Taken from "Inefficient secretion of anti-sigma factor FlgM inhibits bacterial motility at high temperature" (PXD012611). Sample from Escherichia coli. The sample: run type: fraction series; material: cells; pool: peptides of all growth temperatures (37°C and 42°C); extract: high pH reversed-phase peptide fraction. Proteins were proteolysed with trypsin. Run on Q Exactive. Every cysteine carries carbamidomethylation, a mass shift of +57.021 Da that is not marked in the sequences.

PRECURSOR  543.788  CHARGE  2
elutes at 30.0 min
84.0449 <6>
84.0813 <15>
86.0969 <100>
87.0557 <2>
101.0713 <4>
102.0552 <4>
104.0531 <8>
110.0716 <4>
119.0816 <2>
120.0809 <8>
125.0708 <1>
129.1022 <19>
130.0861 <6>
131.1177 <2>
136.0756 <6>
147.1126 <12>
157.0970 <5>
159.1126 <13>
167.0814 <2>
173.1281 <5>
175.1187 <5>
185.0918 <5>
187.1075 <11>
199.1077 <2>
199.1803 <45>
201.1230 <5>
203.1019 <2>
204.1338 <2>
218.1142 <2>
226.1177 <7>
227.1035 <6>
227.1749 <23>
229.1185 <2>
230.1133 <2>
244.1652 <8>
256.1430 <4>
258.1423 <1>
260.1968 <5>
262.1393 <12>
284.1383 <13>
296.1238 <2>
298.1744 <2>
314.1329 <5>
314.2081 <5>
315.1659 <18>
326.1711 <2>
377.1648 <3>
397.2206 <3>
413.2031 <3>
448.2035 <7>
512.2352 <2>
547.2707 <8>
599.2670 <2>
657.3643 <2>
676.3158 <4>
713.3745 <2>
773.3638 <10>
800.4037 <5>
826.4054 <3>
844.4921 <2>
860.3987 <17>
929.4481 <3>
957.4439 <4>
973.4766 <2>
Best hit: LLSPEVAN(deam)DK, very strong
Modified residues: deamidation on N8
Formula: C47H79N11O18
Bond coverage: 9 of 9
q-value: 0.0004
Protein: Spermidine/putrescine-binding periplasmic protein (potD, P0AFK9)
Location: 303-312
Taxon: Escherichia coli
Precursor neutral mass: 1085.561 Da
Residues the ladder does not order: none
Peak identities:
m/z 147.1126: y1
m/z 262.1393: y2
m/z 377.1648: y3
m/z 448.2035: y4
m/z 547.2707: y5
m/z 676.3158: y6
m/z 773.3638: y7
m/z 860.3987: y8
m/z 973.4766: y9
m/z 227.1749: b2
m/z 314.2081: b3
m/z 129.1022: y1-H2O
m/z 130.0861: y1-NH3
m/z 199.1803: a2
m/z 157.0970: int SP-CO
m/z 167.0814: int SP-H2O
m/z 173.1281: int LS-CO
m/z 185.0918: int SP
m/z 199.1077: int PE-CO
m/z 201.1230: int LS
m/z 227.1035: int PE
m/z 229.1185: int EV
m/z 296.1238: int SPE-H2O
m/z 298.1744: int LSP
m/z 314.1329: int SPE
m/z 326.1711: int PEV
m/z 413.2031: int SPEV
m/z 512.2352: int PEVAN(deam)
m/z 84.0449: immonium E-H2O
m/z 84.0813: immonium K-NH3
m/z 86.0969: immonium L/I
m/z 102.0552: immonium E